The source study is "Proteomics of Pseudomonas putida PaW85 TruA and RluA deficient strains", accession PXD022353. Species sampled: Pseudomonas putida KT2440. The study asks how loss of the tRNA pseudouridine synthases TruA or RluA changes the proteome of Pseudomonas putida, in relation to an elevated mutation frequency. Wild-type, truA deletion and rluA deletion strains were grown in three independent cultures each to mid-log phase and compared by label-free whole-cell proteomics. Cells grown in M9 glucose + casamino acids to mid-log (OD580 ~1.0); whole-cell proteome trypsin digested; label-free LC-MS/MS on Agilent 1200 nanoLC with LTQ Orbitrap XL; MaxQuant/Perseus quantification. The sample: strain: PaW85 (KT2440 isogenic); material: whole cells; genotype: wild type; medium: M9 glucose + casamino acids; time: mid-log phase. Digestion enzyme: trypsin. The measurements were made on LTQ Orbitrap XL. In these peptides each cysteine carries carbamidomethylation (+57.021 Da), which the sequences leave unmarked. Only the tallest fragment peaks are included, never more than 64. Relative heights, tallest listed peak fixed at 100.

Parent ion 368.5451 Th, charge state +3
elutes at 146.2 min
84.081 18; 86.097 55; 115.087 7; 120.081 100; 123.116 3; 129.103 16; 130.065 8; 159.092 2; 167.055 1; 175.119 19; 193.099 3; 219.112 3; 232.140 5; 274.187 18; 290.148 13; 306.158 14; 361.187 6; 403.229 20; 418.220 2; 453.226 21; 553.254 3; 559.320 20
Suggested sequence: AAFAALGVEVR
Confidence in the match: firm, 99%
Error: -0.0 ppm
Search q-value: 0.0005
Precursor neutral mass: 1102.613 Da
Order not fixed by the main ion series: A1-F3, A5-L6, G7-V8
Peaks accounted for: {"175.119": "y1", "274.187": "y2", "403.229": "y3", "559.320": "y5", "290.148": "b3", "361.187": "b4", "115.087": "a2", "219.112": "internal AF", "86.097": "imm(L/I)", "120.081": "imm(F)"}